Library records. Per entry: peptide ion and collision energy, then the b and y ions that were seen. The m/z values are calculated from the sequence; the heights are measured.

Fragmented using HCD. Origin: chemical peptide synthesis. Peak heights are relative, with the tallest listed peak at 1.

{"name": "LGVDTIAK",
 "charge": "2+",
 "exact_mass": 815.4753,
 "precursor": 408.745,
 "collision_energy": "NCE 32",
 "productMz": [147.113, 171.113, 218.150, 270.181, 331.234, 385.208, 432.282, 486.256, 547.309, 646.377, 703.398],
 "y": [0.11, 0.19, 0.34, 0.02, 0.12, 0.01, 0.23, 0.07, 0.33, 0.24, 1.00],
 "label": ["y1", "b2", "y2", "b3", "y3", "b4", "y4", "b5", "y5", "y6", "y7"]}

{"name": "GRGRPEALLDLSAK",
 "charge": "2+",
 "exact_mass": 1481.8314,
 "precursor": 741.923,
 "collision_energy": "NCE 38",
 "productMz": [147.113, 214.130, 218.150, 305.182, 418.266, 419.238, 475.780, 533.293, 533.294, 589.836, 633.352, 653.348, 668.870],
 "y": [0.26, 0.04, 0.10, 0.13, 0.12, 0.06, 0.08, 1.00, 1.00, 0.07, 0.10, 0.07, 0.04],
 "label": ["y1", "b2", "y2", "y3", "y4", "b8 2+", "b9 2+", "y5", "b10 2+", "b11 2+", "b12 2+", "b6", "b13 2+"]}

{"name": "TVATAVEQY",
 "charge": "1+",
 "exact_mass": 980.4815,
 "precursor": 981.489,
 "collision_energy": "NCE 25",
 "productMz": [182.081, 201.123, 272.160, 310.140, 373.208, 439.182, 444.245, 538.251, 543.314, 609.288, 672.356, 710.336, 781.373, 800.415],
 "y": [0.08, 0.09, 0.23, 0.37, 0.24, 0.29, 1.00, 0.27, 0.98, 0.18, 0.58, 0.25, 0.23, 0.38],
 "label": ["y1", "b2", "b3", "y2", "b4", "y3", "b5", "y4", "b6", "y5", "b7", "y6", "y7", "b8"]}

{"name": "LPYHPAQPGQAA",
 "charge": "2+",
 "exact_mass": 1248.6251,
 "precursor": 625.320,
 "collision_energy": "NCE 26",
 "productMz": [161.092, 289.151, 404.211, 443.225, 481.248, 511.266, 545.277, 568.778, 571.283, 580.796, 679.356, 739.373, 807.415, 961.489, 1089.548],
 "y": [0.17, 0.03, 0.05, 0.61, 0.09, 0.16, 0.50, 0.03, 0.03, 0.37, 0.09, 0.06, 1.00, 0.16, 0.25],
 "label": ["y2", "y3", "b7 2+", "y5", "b9 2+", "b4", "b10 2+", "y11 2+", "y6", "b11 2+", "b6", "y8", "b7", "b9", "b10"]}

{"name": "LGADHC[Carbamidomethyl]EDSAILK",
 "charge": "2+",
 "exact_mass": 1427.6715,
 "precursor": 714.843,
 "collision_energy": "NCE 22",
 "productMz": [147.113, 260.197, 357.177, 373.281, 494.236, 528.706, 531.350, 536.758, 585.248, 594.272, 629.790, 641.790, 646.377, 654.266, 658.301, 775.420, 783.309, 898.336, 935.450, 1056.405, 1072.509, 1169.489, 1282.573],
 "y": [0.46, 0.82, 0.34, 0.17, 0.37, 0.27, 0.81, 1.00, 0.48, 0.48, 0.46, 0.20, 0.16, 0.17, 0.62, 0.19, 0.11, 0.79, 0.54, 0.36, 0.25, 0.91, 0.48],
 "label": ["y1", "y2", "b4", "y3", "b5", "b10 2+", "y5", "y9 2+", "b11 2+", "y10 2+", "y11 2+", "b12 2+", "y6", "b6", "y12 2+", "y7", "b7", "b8", "y8", "b10", "y9", "b11", "b12"]}

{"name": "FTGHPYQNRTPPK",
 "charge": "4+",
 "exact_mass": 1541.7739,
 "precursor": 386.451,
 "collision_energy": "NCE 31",
 "productMz": [147.113, 171.113, 222.106, 244.166, 249.123, 341.218, 356.709, 367.533, 401.528, 413.219, 420.738, 432.227, 442.266, 443.204, 465.909, 502.270, 550.796, 598.367, 601.789, 619.325, 647.836, 712.410, 840.469, 1003.532, 1100.585],
 "y": [0.10, 0.02, 0.03, 0.17, 0.04, 0.26, 0.02, 0.09, 0.03, 0.19, 0.05, 0.05, 0.04, 0.02, 0.16, 0.18, 1.00, 0.03, 0.02, 0.03, 0.01, 0.09, 0.13, 0.10, 0.02],
 "label": ["y1", "y3 2+", "b4 2+", "y2", "b2", "y3", "y6 2+", "y9 3+", "b10 3+", "y10 3+", "y7 2+", "y11 3+", "y4", "b4", "y12 3+", "y8 2+", "y9 2+", "y5", "b10 2+", "y10 2+", "y11 2+", "y6", "y7", "y8", "y9"]}

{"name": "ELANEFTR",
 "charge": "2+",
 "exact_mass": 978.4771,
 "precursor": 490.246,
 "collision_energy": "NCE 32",
 "productMz": [175.119, 243.134, 276.167, 314.171, 333.664, 369.182, 423.235, 552.278, 666.321, 737.358, 850.442],
 "y": [0.21, 0.19, 0.29, 0.01, 0.02, 0.01, 0.43, 0.39, 0.58, 1.00, 0.05],
 "label": ["y1", "b2", "y2", "b3", "y5 2+", "y6 2+", "y3", "y4", "y5", "y6", "y7"]}

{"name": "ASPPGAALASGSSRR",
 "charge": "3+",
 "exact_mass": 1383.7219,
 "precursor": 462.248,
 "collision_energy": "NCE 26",
 "productMz": [159.076, 175.119, 256.129, 353.182, 417.233, 452.752, 488.270, 516.781, 565.307, 613.834, 657.350, 720.375],
 "y": [0.08, 0.02, 0.01, 0.01, 0.01, 0.01, 0.01, 0.13, 1.00, 0.66, 0.01, 0.01],
 "label": ["b2", "y1", "b3", "b4", "y8 2+", "y9 2+", "y10 2+", "y11 2+", "y12 2+", "y13 2+", "y14 2+", "y7"]}

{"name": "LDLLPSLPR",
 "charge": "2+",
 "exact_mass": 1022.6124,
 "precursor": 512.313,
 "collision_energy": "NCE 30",
 "productMz": [175.119, 229.118, 272.172, 285.174, 341.716, 342.202, 385.256, 455.286, 472.288, 569.341, 682.425, 795.509, 910.536],
 "y": [0.03, 0.13, 0.02, 0.10, 0.01, 0.46, 0.01, 0.04, 0.02, 1.00, 0.12, 0.09, 0.03],
 "label": ["y1", "b2", "y2", "y5 2+", "y6 2+", "b3", "y3", "b4", "y4", "y5", "y6", "y7", "y8"]}

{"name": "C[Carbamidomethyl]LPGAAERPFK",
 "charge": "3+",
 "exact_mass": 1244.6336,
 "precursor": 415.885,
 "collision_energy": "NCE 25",
 "productMz": [147.113, 274.122, 391.234, 438.240, 486.767, 543.309, 547.335, 676.378, 747.415, 818.452, 875.473],
 "y": [0.02, 0.08, 0.01, 0.05, 1.00, 0.02, 0.01, 0.02, 0.03, 0.04, 0.10],
 "label": ["y1", "b2", "y3", "y8 2+", "y9 2+", "y10 2+", "y4", "y5", "y6", "y7", "y8"]}

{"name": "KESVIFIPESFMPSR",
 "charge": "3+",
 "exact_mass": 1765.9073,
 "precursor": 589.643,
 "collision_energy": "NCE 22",
 "productMz": [175.119, 180.106, 245.626, 258.145, 279.168, 352.703, 359.204, 362.676, 409.245, 444.245, 457.771, 475.724, 490.244, 522.292, 532.266, 557.329, 565.808, 637.313, 639.342, 662.342, 704.398, 724.345, 817.482, 853.387, 950.440, 1043.577, 1130.609, 1277.678],
 "y": [0.01, 0.01, 0.01, 0.02, 0.01, 0.04, 0.12, 0.01, 0.04, 0.01, 0.01, 1.00, 0.08, 0.01, 0.04, 0.08, 0.02, 0.08, 0.01, 0.01, 0.38, 0.13, 0.47, 0.05, 0.33, 0.02, 0.01, 0.01],
 "label": ["y1", "y3 2+", "y4 2+", "b2", "b5 2+", "b6 2+", "y3", "y6 2+", "b7 2+", "b4", "b8 2+", "y8 2+", "y4", "b9 2+", "y9 2+", "b5", "b10 2+", "y5", "b11 2+", "y11 2+", "b6", "y6", "b7", "y7", "y8", "b9", "b10", "b11"]}

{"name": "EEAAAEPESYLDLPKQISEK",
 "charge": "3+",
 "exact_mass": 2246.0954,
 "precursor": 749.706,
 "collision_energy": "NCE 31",
 "productMz": [147.113, 259.092, 276.155, 330.130, 363.187, 401.167, 415.243, 471.785, 472.204, 476.271, 604.330, 667.372, 710.888, 732.425, 775.409, 823.935, 829.478, 888.457, 923.975, 942.562, 959.494, 995.012, 1057.589, 1170.673, 1333.736, 1420.768, 1646.864],
 "y": [0.08, 0.18, 0.02, 0.11, 0.11, 0.05, 0.02, 0.02, 0.03, 0.05, 0.04, 0.03, 0.13, 0.02, 0.04, 1.00, 0.30, 0.12, 0.16, 0.11, 0.07, 0.08, 0.13, 0.10, 0.05, 0.05, 0.04],
 "label": ["y1", "b2", "y2", "b3", "y3", "b4", "y7 2+", "y8 2+", "b5", "y4", "y5", "y11 2+", "y12 2+", "y6", "y13 2+", "y14 2+", "y7", "y15 2+", "y16 2+", "y8", "y17 2+", "y18 2+", "y9", "y10", "y11", "y12", "y14"]}